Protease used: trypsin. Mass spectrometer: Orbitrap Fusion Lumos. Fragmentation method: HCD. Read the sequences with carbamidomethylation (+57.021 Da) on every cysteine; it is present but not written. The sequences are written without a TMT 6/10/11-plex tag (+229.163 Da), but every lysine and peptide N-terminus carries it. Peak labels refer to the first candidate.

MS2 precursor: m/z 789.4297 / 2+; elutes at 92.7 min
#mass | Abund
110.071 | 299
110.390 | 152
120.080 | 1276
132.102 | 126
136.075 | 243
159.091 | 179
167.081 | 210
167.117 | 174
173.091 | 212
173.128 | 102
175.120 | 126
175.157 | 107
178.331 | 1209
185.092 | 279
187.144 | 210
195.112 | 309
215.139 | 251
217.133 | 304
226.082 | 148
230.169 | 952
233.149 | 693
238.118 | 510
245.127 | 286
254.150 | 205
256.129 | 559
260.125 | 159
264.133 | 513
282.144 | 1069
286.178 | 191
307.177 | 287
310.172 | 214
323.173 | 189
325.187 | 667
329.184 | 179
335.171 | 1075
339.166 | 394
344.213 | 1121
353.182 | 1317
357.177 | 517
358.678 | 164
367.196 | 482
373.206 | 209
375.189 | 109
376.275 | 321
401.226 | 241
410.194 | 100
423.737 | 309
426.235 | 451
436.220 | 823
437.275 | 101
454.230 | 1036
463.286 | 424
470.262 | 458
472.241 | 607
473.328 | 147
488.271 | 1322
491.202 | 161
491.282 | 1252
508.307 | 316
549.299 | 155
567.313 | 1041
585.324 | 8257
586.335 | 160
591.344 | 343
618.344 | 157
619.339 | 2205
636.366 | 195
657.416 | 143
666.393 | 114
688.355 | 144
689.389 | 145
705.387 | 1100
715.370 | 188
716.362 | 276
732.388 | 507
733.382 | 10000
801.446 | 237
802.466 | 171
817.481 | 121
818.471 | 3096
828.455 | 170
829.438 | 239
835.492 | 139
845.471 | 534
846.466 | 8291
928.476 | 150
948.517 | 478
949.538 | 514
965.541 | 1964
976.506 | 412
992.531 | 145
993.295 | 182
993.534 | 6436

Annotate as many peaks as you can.
120.08 is F immonium | 132.10 is y1 | 167.08 is internal PS-H2O | 167.12 is internal PP-CO | 173.09 is internal AT | 185.09 is internal PS | 195.11 is internal PP | 215.14 is y2-H2O | 217.13 is internal FP-CO | 230.17 is tag ion | 233.15 is y2 | 238.12 is internal PSA-H2O | 245.13 is internal FP | 256.13 is internal PSA | 260.13 is internal SAT | 264.13 is internal PPS-H2O | 282.14 is internal PPS | 286.18 is y3-H2O | 344.21 is b1 | 353.18 is internal PPSA | 357.18 is internal PSAT | 373.21 is y4-H2O | 454.23 is internal PPSAT | 463.29 is a2 | 470.26 is y5-H2O | 488.27 is y5 | 491.28 is b2 | 567.31 is y6-H2O | 585.32 is y6 | 591.34 is a3 | 619.34 is b3 | 705.39 is a4 | 715.37 is b4-H2O | 716.36 is b4-NH3 | 732.39 is y7 | 733.38 is b4 | 818.47 is a5 | 828.46 is b5-H2O | 829.44 is b5-NH3 | 845.47 is y8 | 846.47 is b5 | 965.54 is a6 | 976.51 is b6-NH3 | 993.53 is b6

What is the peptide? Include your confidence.
* NFQNIFPPSATL (confidence 99%)

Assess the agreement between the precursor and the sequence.
m/z (calc) = 789.4299; error = -0.2 ppm.

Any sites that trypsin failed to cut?
Zero missed sites.

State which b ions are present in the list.
b1, b2, b3, b4, b5 and b6.